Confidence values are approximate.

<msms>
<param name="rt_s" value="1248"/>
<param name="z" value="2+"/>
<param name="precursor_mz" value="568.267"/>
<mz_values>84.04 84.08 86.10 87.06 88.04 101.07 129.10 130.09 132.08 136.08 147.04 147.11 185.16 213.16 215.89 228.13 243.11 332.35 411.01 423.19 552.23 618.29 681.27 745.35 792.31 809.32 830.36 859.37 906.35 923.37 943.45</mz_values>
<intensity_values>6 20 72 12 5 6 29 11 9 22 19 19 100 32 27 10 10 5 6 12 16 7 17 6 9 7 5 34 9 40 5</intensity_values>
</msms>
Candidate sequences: {"VLNQEEM(+15.99)EK": 0.99}
Modified residues: oxidation on M7
Monoisotopic mass: 1134.5227 Da
Matched intensity: 80%
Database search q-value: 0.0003
From protein: Caspase recruitment domain-containing protein 16 (CARD16, Q5EG05)
Neutral mass: 1134.519 Da
Fragment annotation:
84.04	imm(E-H2O)
84.08	imm(K-NH3)
86.10	imm(L/I)
87.06	imm(N)
101.07	imm(Q)
129.10	y1-H2O
130.09	y1-NH3
147.11	y1
185.16	a2
213.16	b2
228.13	internal LN
243.11	internal NQ
423.19	y3
552.23	y4
681.27	y5
792.31	y6-NH3
809.32	y6
859.37	y7-CH4SO
906.35	y7-NH3
923.37	y7

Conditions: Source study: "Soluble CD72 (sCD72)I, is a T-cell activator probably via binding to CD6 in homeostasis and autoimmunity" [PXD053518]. Derived from Homo sapiens. The study looks for the receptor of soluble CD72 on activated human CD4+ T cells. V5-tagged sCD72 was cross-linked to activated CD4+ T cells from healthy donors, pulled down with anti-V5 beads, and compared with a control pull-down by in-gel digestion and LC-MS/MS. Activated CD4+ T cells incubated with V5-tagged sCD72, BS3 cross-linked, lysed, anti-V5 magnetic bead immunoprecipitation, peptide elution, SDS-PAGE silver stain, in-gel trypsin digestion, LC-MS/MS on Q Exactive, Proteome Discoverer. Sample details: material: activated CD4+ T cells; clinical group: healthy; extract: anti-V5 immunoprecipitation, in-gel tryptic digest. Digest: trypsin. Which instrument and fragmentation? Q Exactive HF and HCD.